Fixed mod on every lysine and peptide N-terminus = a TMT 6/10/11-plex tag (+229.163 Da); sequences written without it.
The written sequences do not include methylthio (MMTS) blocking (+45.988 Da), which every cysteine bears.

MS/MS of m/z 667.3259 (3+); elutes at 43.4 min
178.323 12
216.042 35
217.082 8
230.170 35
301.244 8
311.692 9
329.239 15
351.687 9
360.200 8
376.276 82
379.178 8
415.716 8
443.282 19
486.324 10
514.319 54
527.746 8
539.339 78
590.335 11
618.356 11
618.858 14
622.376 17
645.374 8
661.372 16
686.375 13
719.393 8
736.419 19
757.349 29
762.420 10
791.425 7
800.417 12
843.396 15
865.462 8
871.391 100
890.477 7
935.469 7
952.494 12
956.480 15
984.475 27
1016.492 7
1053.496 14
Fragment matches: [(376.276, "y1"), (539.339, "y2"), (686.375, "y3"), (800.417, "y4"), (1016.492, "y6"), (329.239, "b1"), (443.282, "b2"), (514.319, "b3"), (757.349, "b4"), (871.391, "b5"), (984.475, "b6"), (622.376, "y3-CH4SO"), (736.419, "y4-CH4SO"), (865.462, "y5-CH4SO"), (952.494, "y6-CH4SO"), (1053.496, "b7-H2O"), (301.244, "a1"), (486.324, "a3"), (843.396, "a5"), (956.480, "a6"), (217.082, "internal SE"), (216.042, "immonium Y(ph)"), (230.170, "intact tag")]
Proposed sequence: VNAY(ph)NISENM(ox)YK
Probability: 0.99
Next best: none close
Mods: phosphorylation on Y4 and oxidation on M10
Elemental formula: C79[13C]8H137N18[15N]2O29PS
Intensity explained: 80%
Species: Mus musculus
Stretches of unproven order: S7-E8

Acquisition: The sample was sourced from Mus musculus. Protein cleavage by trypsin. Spectra from Orbitrap Fusion Lumos.